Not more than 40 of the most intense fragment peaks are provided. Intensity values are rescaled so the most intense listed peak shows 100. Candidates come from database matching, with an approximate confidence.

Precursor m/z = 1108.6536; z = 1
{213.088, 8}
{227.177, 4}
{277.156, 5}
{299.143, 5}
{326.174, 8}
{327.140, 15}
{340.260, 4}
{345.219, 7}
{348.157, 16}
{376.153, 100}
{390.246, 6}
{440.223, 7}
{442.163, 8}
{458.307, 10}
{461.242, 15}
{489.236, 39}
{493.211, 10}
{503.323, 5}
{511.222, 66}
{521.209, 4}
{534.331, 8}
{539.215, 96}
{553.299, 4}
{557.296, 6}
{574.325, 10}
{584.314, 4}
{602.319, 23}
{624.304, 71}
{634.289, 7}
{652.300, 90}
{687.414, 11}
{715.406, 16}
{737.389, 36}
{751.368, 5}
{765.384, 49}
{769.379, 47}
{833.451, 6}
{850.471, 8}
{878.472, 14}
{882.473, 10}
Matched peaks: 227.177 is b2, 340.260 is b3, 534.331 is b5-H2O, 557.296 is y4, 687.414 is a6, 715.406 is b6, 751.368 is y6-H2O, 769.379 is y6, 850.471 is a7, 878.472 is b7, 882.473 is y7
Candidates, best first: {"LLLPDYYLV": "high, 90%"}
PTMs: none
Elemental formula: C56H85N9O14
Calculated mass: 1107.6216 Da
Error: +22.3 ppm
Matched intensity: 16%
Cleavages seen: 5 of 8
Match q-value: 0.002
Organism: Homo sapiens
Measured neutral mass: 1107.646 Da

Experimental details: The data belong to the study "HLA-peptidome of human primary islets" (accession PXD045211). This sample is of Homo sapiens origin. Recorded for this sample: material: pancreatic islets; clinical group: non-diabetic donor; treatment: none (untreated); extract: HLA class I-bound peptides (W6/32 immunoprecipitation). Peptides analyzed as is, no protease digest. The instrument in this experiment was timsTOF SCP.